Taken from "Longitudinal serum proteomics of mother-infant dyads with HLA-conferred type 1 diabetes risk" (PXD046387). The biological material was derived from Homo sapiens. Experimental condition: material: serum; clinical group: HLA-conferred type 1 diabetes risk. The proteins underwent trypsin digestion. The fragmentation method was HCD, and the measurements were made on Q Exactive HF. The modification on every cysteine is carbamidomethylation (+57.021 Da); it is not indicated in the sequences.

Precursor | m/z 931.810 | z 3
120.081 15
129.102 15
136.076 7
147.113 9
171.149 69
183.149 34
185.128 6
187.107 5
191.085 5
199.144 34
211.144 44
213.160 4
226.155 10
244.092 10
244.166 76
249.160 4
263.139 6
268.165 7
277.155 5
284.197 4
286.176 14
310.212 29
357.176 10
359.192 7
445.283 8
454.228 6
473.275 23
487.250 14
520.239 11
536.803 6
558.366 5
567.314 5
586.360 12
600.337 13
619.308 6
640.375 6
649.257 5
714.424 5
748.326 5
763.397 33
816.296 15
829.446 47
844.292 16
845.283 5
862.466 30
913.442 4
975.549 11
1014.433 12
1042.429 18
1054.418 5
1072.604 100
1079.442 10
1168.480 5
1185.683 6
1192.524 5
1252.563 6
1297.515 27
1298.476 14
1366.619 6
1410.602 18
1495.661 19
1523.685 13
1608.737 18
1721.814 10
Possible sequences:
1. VVSMDEN(-17.03)FHPLNELIPLVYIQDPK [0.65]
Measured neutral mass: 2792.408 Da
Assigned peaks:
immonium F 120.08
y1-H2O 129.10
immonium Y 136.08
y1 147.11
a2 171.15
int. PL-CO 183.15
int. VS 187.11
b2 199.14
int. PL 211.14
int. LV 213.16
y2-H2O 226.16
int. NE 244.09
y2 244.17
int. YI-CO 249.16
int. VY 263.14
b3-H2O 268.17
int. YI 277.16
b3 286.18
int. PLV 310.21
int. LNE 357.18
y3 359.19
int. PLNE 454.23
int. PLVY 473.28
y4 487.25
int. YIQD 520.24
y9++ 536.80
int. PLNEL 567.31
int. PLVYI 586.36
y5 600.34
b13++ 748.33
y6 763.40
y7 862.47
y8 975.55
a9 1014.43
b9 1042.43
y9 1072.60
y10 1185.68
b11 1252.56
b12 1366.62
b13 1495.66
b14 1608.74
b15 1721.81